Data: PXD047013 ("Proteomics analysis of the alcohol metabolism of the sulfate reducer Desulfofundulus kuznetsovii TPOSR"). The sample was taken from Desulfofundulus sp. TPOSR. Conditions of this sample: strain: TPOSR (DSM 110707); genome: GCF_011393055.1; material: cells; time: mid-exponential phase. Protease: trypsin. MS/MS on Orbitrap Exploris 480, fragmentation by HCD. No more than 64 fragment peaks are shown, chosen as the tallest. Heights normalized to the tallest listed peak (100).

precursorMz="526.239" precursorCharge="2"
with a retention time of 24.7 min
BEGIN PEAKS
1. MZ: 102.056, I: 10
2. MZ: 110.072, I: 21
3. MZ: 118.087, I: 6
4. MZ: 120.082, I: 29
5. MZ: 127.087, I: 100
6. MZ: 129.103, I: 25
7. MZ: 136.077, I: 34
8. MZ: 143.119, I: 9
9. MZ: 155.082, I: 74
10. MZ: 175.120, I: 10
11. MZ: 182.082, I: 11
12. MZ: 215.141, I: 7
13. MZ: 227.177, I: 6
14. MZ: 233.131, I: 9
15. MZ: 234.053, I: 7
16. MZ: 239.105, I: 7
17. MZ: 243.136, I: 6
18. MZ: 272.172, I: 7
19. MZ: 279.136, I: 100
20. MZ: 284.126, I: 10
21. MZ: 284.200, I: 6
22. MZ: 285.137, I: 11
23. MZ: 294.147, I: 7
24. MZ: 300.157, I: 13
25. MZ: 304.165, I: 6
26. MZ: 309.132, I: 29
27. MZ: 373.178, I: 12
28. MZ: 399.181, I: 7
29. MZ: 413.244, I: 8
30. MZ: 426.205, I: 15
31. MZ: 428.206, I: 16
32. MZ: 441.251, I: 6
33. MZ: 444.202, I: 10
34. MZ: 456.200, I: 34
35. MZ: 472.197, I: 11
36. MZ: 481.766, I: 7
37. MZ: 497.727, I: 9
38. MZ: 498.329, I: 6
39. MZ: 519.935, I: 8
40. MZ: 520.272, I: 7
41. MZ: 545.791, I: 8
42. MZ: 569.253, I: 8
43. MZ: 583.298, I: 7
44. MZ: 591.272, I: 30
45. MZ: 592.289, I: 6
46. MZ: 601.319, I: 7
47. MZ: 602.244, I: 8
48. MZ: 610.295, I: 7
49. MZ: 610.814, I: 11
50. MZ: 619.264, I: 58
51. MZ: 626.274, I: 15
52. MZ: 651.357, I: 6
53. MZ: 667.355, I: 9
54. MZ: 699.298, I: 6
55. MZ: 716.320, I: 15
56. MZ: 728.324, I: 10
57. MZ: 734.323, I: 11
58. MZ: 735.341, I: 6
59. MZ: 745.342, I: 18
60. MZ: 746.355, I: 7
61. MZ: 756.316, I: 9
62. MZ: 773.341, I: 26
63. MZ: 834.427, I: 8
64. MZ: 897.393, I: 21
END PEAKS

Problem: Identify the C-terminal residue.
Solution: Tyrosine (Y)

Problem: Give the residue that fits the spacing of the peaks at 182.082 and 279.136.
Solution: The observed gap, 97.054, agrees with the residue mass of proline (P), 97.053.

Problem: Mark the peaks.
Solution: 127.087 (a(2)) | 279.136 (y(2)) | 155.082 (b(2)) | 456.200 (int(GNHF)) | 136.077 (Y immonium) | 120.082 (F immonium) | 309.132 (int(GNH)) | 773.341 (b(7)) | 110.072 (H immonium) | 897.393 (y(7)) | 745.342 (a(7)) | 716.320 (int(PYGNHF)) | 626.274 (b(6)) | 426.205 (y(3)) | 182.082 (y(1)) | 285.137 (int(HF)) | 472.197 (int(YGNH)) | 734.323 (y(6)) | 756.316 (b(7)-NH3) | 497.727 (y(8)^2+) | 569.253 (int(PYGNH)) | 399.181 (int(NHF))

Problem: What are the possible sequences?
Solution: GPYGNHFPY
Reliability: 0.99
Other possibilities: n/a

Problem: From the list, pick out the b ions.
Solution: b2, b6 and b7.

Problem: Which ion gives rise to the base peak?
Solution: The m/z 127.087 peak is a(2), meaning the first 2 residues (GP), charge 1+, minus CO.

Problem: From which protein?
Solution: Hydrogenase (GFC01_14075, A0A6N7ITF9, Desulfofundulus thermobenzoicus), residues 102 to 110 (shared; other genes: 1).